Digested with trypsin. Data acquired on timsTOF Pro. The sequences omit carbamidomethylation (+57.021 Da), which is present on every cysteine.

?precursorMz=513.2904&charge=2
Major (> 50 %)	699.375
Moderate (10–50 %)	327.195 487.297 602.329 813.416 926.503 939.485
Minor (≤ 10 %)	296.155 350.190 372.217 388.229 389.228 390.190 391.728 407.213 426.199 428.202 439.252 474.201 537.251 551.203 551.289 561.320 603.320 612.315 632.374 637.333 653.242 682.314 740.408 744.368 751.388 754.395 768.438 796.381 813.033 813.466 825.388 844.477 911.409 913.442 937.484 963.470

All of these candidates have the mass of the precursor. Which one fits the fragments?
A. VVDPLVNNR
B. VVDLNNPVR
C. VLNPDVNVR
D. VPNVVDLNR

The answer is C. The number of matched b and y ions is 1 for A, 1 for B, 8 for C and 1 for D.

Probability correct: 0.99
Assignments: [(699.375, "y6"), (813.416, "y7"), (602.329, "y5"), (487.297, "y4"), (926.503, "y8"), (407.213, "y7^2+"), (350.190, "y6^2+"), (388.229, "y3"), (426.199, "int(NPDV)")]